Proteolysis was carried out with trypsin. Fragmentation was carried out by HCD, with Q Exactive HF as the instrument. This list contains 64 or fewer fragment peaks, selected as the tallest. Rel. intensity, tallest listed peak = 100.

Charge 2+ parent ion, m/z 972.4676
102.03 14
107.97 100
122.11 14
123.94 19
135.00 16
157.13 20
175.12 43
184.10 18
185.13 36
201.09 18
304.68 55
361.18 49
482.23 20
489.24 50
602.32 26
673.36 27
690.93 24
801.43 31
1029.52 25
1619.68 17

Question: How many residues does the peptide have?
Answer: The peptide has 17 residues.

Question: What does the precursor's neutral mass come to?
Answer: 1942.921 Da, found by subtracting 1.00728 from the m/z and multiplying the difference by 2.

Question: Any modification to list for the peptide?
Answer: Yes (succinylation on K10).

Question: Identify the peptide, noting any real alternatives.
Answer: LAAEDATNEK[+100.0160]QALQGER (confidence 0.99)

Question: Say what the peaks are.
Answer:
- y1+, 175.12
- y3+, 361.18
- y4+, 489.24
- y5+, 602.32
- y6+, 673.36
- y7+, 801.43
- y8+, 1029.52
- b2+, 185.13
- b5-H2O+, 482.23
- a2+, 157.13
- int(AE), 201.09

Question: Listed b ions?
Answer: b2.

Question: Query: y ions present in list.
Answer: y1, y3, y4, y5, y6, y7 and y8.